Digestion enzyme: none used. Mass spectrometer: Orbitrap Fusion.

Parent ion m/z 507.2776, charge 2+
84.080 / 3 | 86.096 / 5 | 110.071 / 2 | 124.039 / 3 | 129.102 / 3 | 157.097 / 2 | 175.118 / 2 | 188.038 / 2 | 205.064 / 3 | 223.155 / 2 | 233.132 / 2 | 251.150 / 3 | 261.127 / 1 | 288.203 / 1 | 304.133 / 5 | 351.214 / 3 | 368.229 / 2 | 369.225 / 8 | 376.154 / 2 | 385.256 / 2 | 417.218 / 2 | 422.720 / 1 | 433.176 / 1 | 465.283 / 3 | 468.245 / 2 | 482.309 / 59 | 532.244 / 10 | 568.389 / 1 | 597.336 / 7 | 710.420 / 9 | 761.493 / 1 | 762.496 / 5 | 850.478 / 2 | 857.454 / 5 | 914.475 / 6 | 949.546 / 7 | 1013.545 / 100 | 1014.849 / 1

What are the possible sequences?
VGM[+15.9949]LDPPRI
How sure: 0.99
Competing matches: none in contention

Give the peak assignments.
* 86.10 = Imm-L/I
* 129.10 = a2
* 157.10 = b2
* 205.06 = int. GM[+15.9949]
* 233.13 = int. M[+15.9949]L-CO
* 261.13 = int. M[+15.9949]L
* 288.20 = y2
* 304.13 = b3
* 351.21 = int. PPR
* 368.23 = y3-NH3
* 376.15 = int. M[+15.9949]LD
* 385.26 = y3
* 417.22 = b4
* 433.18 = int. GM[+15.9949]LD
* 465.28 = y4-NH3
* 468.25 = b5-CH4SO
* 482.31 = y4
* 532.24 = b5
* 597.34 = y5
* 710.42 = y6
* 850.48 = y8-CH4SO
* 857.45 = y7
* 914.48 = y8
* 1013.55 = parent

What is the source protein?
Sarcoplasmic/endoplasmic reticulum calcium ATPase 2 (ATP2A2, P16615), residues 596 to 604.